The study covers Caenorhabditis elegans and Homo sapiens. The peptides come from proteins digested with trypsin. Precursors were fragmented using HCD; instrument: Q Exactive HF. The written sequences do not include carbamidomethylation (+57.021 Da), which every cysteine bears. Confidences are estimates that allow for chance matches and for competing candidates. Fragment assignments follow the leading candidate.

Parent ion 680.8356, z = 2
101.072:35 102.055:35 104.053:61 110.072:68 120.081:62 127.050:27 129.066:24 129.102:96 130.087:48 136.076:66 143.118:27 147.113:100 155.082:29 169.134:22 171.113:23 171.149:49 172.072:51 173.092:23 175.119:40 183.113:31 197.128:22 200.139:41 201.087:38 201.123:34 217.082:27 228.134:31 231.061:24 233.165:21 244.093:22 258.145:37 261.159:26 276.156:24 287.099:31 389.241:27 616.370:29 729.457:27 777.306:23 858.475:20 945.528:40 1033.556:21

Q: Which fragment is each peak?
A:
- y(1) +K, 147.113
- y(2) +E, 276.156
- y(3) +L, 389.241
- y(5) +NL, 616.370
- y(6) +I, 729.457
- y(8) +SE, 945.528
- b(2) +GN, 172.072
- b(3) +D, 287.099
- y(1)-H2O, 129.102
- y(1)-NH3, 130.087
- y(2)-H2O, 258.145
- Imm-E, 102.055

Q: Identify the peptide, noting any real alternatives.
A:
  GNDESEINLLEK (confident)

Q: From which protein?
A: Uncharacterized protein (CELE_D1014.13, A0A2X0RE13, Caenorhabditis elegans), residues 46 to 57.

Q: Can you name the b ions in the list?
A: b2 and b3.

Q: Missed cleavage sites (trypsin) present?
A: No missed cleavages.

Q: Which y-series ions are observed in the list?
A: y1, y2, y3, y5, y6 and y8.